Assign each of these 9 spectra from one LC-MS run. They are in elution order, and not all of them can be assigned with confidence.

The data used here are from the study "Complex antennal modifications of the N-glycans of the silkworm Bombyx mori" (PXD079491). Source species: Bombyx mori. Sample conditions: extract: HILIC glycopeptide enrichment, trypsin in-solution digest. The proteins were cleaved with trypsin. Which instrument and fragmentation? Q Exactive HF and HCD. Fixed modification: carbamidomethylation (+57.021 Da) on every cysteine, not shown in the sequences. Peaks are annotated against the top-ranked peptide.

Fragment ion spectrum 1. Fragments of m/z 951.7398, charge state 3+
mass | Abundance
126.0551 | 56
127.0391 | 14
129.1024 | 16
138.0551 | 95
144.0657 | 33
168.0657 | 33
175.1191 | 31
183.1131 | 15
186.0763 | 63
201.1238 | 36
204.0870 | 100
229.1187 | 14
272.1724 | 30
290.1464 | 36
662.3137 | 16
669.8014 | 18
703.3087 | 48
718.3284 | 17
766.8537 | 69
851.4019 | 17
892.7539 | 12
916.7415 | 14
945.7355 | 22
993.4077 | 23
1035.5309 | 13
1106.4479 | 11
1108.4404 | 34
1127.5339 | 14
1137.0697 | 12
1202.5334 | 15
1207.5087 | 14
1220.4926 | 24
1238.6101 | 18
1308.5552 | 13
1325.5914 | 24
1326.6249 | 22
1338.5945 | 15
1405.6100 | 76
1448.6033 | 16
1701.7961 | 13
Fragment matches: [(175.12, "y(1)"), (290.15, "y(2)"), (662.31, "y(5)"), (993.41, "y(8)"), (1108.44, "y(9)"), (1207.51, "y(10)"), (1308.56, "y(11)"), (1405.61, "y(12)"), (703.31, "y(12)²⁺"), (229.12, "b(2)"), (1106.45, "b(10)"), (1220.49, "b(11)"), (1448.60, "b(13)"), (201.12, "a(2)"), (945.74, "precursor-H2O³⁺")]
First choice: EVESSDKDSENVEPTVDSEDKEDDR, 90%
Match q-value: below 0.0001
Protein: PWWP domain-containing protein (733136, A0A8R2GB75)
Protein's organism: Bombyx mori
Residues the ladder does not order: E1-V2, E3-E10, V12-E13, S18-D20, K21-D23

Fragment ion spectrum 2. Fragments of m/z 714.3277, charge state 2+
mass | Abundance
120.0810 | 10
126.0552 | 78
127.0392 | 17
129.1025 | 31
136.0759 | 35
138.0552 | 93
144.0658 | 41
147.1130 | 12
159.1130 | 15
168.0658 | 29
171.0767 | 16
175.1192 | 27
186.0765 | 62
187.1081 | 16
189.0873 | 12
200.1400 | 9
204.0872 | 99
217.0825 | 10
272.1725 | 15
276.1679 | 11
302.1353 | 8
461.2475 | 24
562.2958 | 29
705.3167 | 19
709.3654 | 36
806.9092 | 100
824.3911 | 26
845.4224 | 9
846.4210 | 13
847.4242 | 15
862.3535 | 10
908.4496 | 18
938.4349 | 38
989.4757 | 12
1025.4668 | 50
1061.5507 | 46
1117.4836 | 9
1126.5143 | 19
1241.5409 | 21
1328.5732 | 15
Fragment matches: [(175.12, "y(1)"), (276.17, "y(2)"), (461.25, "y(4)"), (562.30, "y(5)"), (709.37, "y(6)"), (824.39, "y(7)"), (938.43, "y(8)"), (1025.47, "y(9)"), (1126.51, "y(10)"), (1241.54, "y(11)"), (1328.57, "y(12)"), (187.11, "b(2)"), (302.14, "b(3)"), (159.11, "a(2)"), (705.32, "precursor-H2O²⁺"), (120.08, "imm F")]
First choice: VSDTSNDFTGQTR, 99%
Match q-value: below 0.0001
Residues the ladder does not order: G10-Q11

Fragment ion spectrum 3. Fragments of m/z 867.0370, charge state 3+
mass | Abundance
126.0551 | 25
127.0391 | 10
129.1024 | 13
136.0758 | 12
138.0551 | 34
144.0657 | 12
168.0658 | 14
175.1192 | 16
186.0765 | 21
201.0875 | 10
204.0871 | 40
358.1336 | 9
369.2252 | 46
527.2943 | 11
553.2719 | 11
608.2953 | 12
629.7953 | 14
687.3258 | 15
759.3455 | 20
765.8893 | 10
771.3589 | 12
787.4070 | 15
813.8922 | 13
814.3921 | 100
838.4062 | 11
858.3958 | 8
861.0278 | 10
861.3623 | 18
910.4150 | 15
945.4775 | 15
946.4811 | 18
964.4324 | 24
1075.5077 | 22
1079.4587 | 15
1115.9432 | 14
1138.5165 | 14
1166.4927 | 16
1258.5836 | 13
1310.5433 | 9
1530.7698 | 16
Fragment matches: [(175.12, "y(1)"), (369.23, "y(3)"), (527.29, "y(5)"), (687.33, "y(6)"), (964.43, "y(9)"), (1079.46, "y(10)"), (1166.49, "y(11)"), (1310.54, "y(13)"), (608.30, "b(5)"), (771.36, "b(6)"), (858.40, "b(7)"), (1115.94, "b(21)²⁺"), (861.03, "precursor-H2O³⁺"), (861.36, "precursor-NH3³⁺"), (136.08, "imm Y")]
First choice: YGHHIYSTQSDGSSDGGYCGTPPR, 90%
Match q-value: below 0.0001
Residues the ladder does not order: Y1-I5, T8-D11, G12-S13, G16-Y18, G20-T21

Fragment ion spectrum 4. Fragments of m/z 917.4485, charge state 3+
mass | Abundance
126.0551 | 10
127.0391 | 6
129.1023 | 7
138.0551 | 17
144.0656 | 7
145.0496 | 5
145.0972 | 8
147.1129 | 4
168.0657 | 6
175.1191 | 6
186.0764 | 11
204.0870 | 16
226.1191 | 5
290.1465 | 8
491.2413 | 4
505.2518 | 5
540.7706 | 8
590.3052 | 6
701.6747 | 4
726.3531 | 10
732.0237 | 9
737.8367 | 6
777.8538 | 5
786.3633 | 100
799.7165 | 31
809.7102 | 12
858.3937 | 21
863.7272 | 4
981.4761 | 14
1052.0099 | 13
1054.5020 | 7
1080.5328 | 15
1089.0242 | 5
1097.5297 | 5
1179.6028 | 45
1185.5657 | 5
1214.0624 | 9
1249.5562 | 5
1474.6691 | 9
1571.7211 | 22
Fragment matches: [(147.11, "y(1)"), (1249.56, "y(11)"), (1474.67, "y(13)"), (737.84, "y(13)²⁺"), (1571.72, "y(14)"), (786.36, "y(14)²⁺"), (505.25, "b(10)²⁺"), (1080.53, "b(11)"), (540.77, "b(11)²⁺"), (1179.60, "b(12)"), (590.31, "b(12)²⁺"), (129.10, "y(1)-H2O"), (777.85, "y(14)-NH3²⁺"), (226.12, "b(2)-H2O")]
First choice: DKPAEPQTAAAVPPQTDNTEEANVEK, 60%; alternatively something else, 40%

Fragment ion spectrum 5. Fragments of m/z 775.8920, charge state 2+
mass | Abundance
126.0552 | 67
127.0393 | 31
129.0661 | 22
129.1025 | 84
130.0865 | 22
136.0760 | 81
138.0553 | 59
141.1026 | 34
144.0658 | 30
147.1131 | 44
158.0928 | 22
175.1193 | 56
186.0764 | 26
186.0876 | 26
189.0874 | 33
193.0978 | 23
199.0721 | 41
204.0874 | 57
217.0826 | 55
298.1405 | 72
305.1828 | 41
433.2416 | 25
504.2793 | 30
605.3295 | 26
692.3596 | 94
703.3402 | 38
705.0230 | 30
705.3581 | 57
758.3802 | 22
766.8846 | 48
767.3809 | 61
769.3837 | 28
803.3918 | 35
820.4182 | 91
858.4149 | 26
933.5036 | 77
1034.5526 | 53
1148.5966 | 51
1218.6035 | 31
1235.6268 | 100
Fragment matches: [(147.11, "y(1)"), (305.18, "y(3)"), (433.24, "y(4)"), (504.28, "y(5)"), (605.33, "y(6)"), (692.36, "y(7)"), (820.42, "y(8)"), (933.50, "y(9)"), (1034.55, "y(10)"), (1148.60, "y(11)"), (1235.63, "y(12)"), (217.08, "b(2)"), (129.10, "y(1)-H2O"), (130.09, "y(1)-NH3"), (803.39, "y(8)-NH3"), (1218.60, "y(12)-NH3"), (199.07, "b(2)-H2O"), (298.14, "b(3)-H2O"), (189.09, "a(2)"), (766.88, "precursor-H2O²⁺"), (767.38, "precursor-NH3²⁺"), (158.09, "internal QG-CO"), (186.09, "internal QG")]
First choice: DTVSNTLQSTAQGTK, 99%
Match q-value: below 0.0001
Residues the ladder does not order: D1-T2, G13-T14

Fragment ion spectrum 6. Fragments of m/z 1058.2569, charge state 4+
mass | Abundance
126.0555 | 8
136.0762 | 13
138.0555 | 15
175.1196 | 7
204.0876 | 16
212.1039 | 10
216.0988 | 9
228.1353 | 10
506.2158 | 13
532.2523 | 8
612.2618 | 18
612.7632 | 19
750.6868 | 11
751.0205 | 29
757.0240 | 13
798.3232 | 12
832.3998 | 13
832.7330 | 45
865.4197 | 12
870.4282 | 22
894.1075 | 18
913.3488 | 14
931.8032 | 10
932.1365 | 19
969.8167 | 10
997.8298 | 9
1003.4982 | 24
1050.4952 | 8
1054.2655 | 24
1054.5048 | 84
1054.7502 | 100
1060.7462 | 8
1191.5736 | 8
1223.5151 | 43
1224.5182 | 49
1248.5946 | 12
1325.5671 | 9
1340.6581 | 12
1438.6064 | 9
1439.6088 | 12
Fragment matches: [(175.12, "y(1)"), (506.22, "y(5)"), (798.32, "y(7)"), (913.35, "y(8)"), (1223.52, "y(11)"), (612.26, "y(11)²⁺"), (1438.61, "y(13)"), (532.25, "b(4)"), (832.40, "b(21)³⁺"), (136.08, "imm Y"), (612.76, "y(11)²⁺ iso1"), (1224.52, "y(11) iso1"), (1439.61, "y(13) iso1")]
First choice: YRPDEQPSLRPHHDSSTYTINLALNTPNVDYEGGGCR, 60%; alternatively something else, 40%

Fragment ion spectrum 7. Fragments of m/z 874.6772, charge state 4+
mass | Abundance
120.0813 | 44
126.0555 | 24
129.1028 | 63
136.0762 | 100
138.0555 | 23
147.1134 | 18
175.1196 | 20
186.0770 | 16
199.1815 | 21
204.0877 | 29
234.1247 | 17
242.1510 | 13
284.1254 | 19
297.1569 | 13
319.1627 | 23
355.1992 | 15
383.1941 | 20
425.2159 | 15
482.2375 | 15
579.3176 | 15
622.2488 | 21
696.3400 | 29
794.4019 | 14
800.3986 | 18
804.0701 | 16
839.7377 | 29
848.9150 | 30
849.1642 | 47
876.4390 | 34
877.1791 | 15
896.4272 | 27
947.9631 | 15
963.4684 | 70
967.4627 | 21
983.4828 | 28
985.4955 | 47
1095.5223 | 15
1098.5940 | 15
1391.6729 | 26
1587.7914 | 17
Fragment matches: [(175.12, "y(1)"), (425.22, "y(3)"), (896.43, "y(7)"), (967.46, "y(8)"), (1095.52, "y(9)"), (1391.67, "y(12)"), (696.34, "y(12)²⁺"), (1587.79, "y(14)"), (794.40, "y(14)²⁺"), (985.50, "y(18)²⁺"), (284.13, "internal PEG"), (297.16, "internal PAQ"), (383.19, "internal PEGV"), (579.32, "internal PEGVPV"), (136.08, "imm Y")]
First choice: NQYGEAICSVYIQPEGVPVPAQQASQQQSYR, 90%
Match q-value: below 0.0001
Protein: KETTIN (Bmkettin, Q8T103)
Protein's organism: Bombyx mori
Residues the ladder does not order: N1-Q13, P14-V17, P18-V19, P20-Q22, S25-Q28, S29-Y30

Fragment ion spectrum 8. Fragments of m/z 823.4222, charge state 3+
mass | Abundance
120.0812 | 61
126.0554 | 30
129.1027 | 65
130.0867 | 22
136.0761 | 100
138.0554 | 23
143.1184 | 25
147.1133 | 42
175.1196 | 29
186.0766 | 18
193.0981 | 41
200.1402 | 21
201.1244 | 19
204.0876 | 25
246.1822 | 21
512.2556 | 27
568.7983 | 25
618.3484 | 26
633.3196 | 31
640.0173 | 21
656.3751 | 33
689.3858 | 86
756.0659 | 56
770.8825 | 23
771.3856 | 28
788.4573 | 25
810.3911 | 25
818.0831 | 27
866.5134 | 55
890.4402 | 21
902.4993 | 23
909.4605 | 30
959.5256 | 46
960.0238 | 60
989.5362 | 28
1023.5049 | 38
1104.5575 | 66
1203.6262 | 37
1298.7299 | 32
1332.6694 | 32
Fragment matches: [(147.11, "y(1)"), (246.18, "y(2)"), (618.35, "y(6)"), (689.39, "y(7)"), (788.46, "y(8)"), (902.50, "y(9)"), (989.54, "y(10)"), (1104.56, "y(11)"), (1203.63, "y(12)"), (1332.67, "y(13)"), (810.39, "b(7)"), (909.46, "b(8)"), (1023.50, "b(9)"), (512.26, "b(9)²⁺"), (568.80, "b(10)²⁺"), (633.32, "b(11)²⁺"), (890.44, "b(16)²⁺"), (129.10, "y(1)-H2O"), (130.09, "y(1)-NH3"), (200.14, "a(2)"), (120.08, "imm F")]
First choice: LNHSPFNVNIEVDSNVASDAVVK, 99%
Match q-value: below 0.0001
Residues the ladder does not order: L1-N7, S18-V21

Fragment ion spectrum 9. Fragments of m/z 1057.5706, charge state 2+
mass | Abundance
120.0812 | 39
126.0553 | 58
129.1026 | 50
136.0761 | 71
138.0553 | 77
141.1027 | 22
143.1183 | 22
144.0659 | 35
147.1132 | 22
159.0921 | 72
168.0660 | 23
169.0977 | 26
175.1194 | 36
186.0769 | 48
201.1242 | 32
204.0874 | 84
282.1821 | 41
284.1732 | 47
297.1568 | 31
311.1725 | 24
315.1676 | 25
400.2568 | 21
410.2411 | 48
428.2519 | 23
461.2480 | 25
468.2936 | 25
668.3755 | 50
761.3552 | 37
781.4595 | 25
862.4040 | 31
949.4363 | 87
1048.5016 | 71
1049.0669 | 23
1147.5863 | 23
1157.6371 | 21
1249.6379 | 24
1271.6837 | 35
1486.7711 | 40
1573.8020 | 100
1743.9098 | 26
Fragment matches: [(147.11, "y(1)"), (284.17, "y(2)"), (468.29, "y(4)"), (668.38, "y(6)"), (781.46, "y(7)"), (1157.64, "y(10)"), (1271.68, "y(11)"), (1486.77, "y(13)"), (1573.80, "y(14)"), (1743.91, "y(16)"), (201.12, "b(2)"), (428.25, "b(5)"), (129.10, "y(1)-H2O"), (282.18, "b(3)-H2O"), (410.24, "b(5)-H2O"), (400.26, "a(5)"), (315.17, "internal SVAG"), (136.08, "imm Y")]
First choice: ISVAGISSQNVNYIAEAIHK, 99%
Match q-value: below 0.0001
Protein: Aspartate aminotransferase (732869, Q1HQC7)
Protein's organism: Bombyx mori
Residues the ladder does not order: I1-S2, V3-A4, S8-Q9, V11-Y13, A15-E16, A17-I18
Looks chimeric with: NAHPQSQITGLTWIDDETIVSTGQDANTR, charge 3, m/z 1056.85; its peaks: y(1) 175.12, y(4) 461.25, y(7) 761.36, y(8) 862.40, y(9) 949.44, y(10) 1048.50, b(11) 1147.59